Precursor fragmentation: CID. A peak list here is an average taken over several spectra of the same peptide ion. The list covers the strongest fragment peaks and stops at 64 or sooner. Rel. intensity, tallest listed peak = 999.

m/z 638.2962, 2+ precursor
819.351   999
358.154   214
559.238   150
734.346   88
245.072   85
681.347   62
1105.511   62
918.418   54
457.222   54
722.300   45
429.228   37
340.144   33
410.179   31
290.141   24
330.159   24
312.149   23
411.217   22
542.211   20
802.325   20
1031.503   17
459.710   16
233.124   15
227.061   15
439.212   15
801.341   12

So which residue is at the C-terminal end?
It is arginine (R).

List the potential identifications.
  EDLVPYPGDDR [high]

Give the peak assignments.
- 290.141: y(2)
- 559.238: y(5)
- 722.300: y(6)
- 819.351: y(7)
- 410.179: y(7) 2+
- 918.418: y(8)
- 459.710: y(8) 2+
- 1031.503: y(9)
- 245.072: b(2)
- 358.154: b(3)
- 457.222: b(4)
- 542.211: y(5)-NH3
- 801.341: y(7)-H2O
- 802.325: y(7)-NH3
- 227.061: b(2)-H2O
- 340.144: b(3)-H2O
- 439.212: b(4)-H2O
- 330.159: a(3)
- 429.228: a(4)

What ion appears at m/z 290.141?
m/z 290.141 represents y(2), namely the last 2 residues (DR), charge 1+.

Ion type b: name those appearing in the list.
b2, b3 and b4.

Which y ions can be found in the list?
y2, y5, y6, y7, y8 and y9.

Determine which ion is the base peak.
m/z 819.351 is y(7): the last 7 residues (PYPGDDR), charge 1+.